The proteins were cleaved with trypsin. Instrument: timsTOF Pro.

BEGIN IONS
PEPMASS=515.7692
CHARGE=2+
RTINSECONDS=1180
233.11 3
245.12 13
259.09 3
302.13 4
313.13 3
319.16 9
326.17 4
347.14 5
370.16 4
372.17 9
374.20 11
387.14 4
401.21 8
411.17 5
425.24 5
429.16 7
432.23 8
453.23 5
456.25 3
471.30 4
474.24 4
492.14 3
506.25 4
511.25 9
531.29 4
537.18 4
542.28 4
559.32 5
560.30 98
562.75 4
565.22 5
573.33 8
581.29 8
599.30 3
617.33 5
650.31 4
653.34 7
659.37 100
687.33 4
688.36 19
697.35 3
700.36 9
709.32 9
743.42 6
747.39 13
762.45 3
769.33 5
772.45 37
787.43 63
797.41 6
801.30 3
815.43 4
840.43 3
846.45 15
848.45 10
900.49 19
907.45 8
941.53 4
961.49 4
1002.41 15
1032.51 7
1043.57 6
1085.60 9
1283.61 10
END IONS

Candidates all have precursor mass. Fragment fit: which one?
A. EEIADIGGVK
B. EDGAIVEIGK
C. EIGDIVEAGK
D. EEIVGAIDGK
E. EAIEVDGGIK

D

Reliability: 99%
Peaks accounted for:
b2	259.09
y3-NH3	302.13
y3	319.16
b3	372.17
y6-H2O	542.28
y6	560.30
b6-H2O	581.29
b6	599.30
y7	659.37
y8	772.45